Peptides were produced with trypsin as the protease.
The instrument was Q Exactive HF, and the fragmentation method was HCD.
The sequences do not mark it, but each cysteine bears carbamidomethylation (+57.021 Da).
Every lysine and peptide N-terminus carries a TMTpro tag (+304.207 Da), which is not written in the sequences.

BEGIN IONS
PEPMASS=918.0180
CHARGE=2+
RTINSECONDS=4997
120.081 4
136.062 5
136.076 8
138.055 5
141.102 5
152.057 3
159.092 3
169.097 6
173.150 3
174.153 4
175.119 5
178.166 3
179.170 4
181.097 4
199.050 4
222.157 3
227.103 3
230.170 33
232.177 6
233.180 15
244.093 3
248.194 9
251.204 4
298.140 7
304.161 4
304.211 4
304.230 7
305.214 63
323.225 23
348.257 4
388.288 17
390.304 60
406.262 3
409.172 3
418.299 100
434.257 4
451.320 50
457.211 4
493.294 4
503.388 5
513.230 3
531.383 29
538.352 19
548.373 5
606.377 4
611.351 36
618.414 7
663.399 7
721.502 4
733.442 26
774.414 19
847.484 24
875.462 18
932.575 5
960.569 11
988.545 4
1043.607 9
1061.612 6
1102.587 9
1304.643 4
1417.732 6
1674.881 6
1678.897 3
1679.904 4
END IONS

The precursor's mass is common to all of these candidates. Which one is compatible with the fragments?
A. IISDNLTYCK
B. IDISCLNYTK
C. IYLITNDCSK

It is A, IISDNLTYCK. Totals of matched b and y ions: 15 for A, 5 for B and 4 for C.

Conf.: confident
Fragment ions:
451.320  y1
611.351  y2
774.414  y3
875.462  y4
988.545  y5
1102.587  y6
1304.643  y8
1417.732  y9
418.299  b1
531.383  b2
618.414  b3
733.442  b4
847.484  b5
960.569  b6
1061.612  b7
1043.607  b7-18
390.304  a1
503.388  a2
932.575  a6
136.076  imm. Y
305.214  cleaved tag